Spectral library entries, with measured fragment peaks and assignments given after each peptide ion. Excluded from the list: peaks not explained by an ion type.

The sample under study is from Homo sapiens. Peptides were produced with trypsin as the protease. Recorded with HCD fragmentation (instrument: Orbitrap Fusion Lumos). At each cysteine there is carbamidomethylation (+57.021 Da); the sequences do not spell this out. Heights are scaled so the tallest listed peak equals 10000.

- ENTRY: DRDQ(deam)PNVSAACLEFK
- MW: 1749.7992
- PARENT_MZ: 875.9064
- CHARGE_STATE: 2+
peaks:
120.081 (2400) (Imm-F)
129.102 (3249) (y(1)-H2O)
130.086 (1730) (y(1)-NH3)
133.043 (1335) (Imm-C(cam))
147.113 (3298) (y(1))
212.103 (2118) (internal-PN)
276.171 (1125) (y(2)-H2O)
294.181 (10000) (y(2))
387.161 (1622) (b(3))
403.164 (1031) (internal-CLE)
405.213 (2148) (y(3)-H2O)
423.224 (1546) (y(3))
483.718 (1575) (b(9)-H2O++)
516.205 (3934) (b(4))
528.241 (1670) (b(10)++)
536.308 (1394) (y(4))
608.258 (921) (b(11)++)
608.760 (969) (b(11)++ isotope)
696.342 (1228) (y(5))
767.377 (1127) (y(6))
798.379 (1561) (a(7))
818.393 (3456) (y(14)++)
826.369 (3147) (b(7))
838.414 (1407) (y(7))
866.904 (1627) (precursor-H2O++)
867.391 (3055) (precursor-NH3++)
913.401 (1837) (b(8))
925.437 (2441) (y(8))
956.449 (943) (a(9))
984.437 (2576) (b(9))
1027.483 (1282) (a(10))
1055.475 (4180) (b(10))
1215.503 (3670) (b(11))
1235.608 (3084) (y(11))
1300.595 (1801) (a(12))
1328.587 (2171) (b(12))
1429.634 (1779) (a(13))
1457.633 (7228) (b(13))
1604.695 (1147) (b(14))
END
Confidence: secure, 99%